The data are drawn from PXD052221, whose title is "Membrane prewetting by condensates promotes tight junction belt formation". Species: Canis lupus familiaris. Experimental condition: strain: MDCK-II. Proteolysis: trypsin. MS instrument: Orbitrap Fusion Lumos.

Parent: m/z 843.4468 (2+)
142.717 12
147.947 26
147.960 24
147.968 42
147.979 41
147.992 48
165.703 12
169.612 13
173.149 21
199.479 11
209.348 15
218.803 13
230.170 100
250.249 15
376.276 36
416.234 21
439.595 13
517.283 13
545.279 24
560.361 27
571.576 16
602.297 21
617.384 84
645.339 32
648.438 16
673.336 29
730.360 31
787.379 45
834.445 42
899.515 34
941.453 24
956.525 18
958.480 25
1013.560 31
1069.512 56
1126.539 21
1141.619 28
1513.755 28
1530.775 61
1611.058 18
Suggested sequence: (tmt)-GEEGAGGPGQGPSK(tmt), 0.99
Modifications: a TMT 6/10/11-plex tag on the N-terminus and a TMT 6/10/11-plex tag on K14
Formula: C65[13C]8H118N18[15N]2O25
Precursor error: +0.3 ppm
Share of listed intensity explained: 59%
Backbone bonds with an ion: 10 of 13
Measured neutral mass: 1684.879 Da
Order not shown by the fragments: G1-E2, P8-G9, P12-S13
Fragment ions:
376.28  y1
560.36  y3
617.38  y4
899.52  y7
1013.56  y9
1141.62  y11
416.23  b2
545.28  b3
602.30  b4
673.34  b5
730.36  b6
787.38  b7
941.45  b9
1069.51  b10
1126.54  b11
517.28  a3
645.34  a5
834.45  prec-H2O(2+)
230.17  tag ion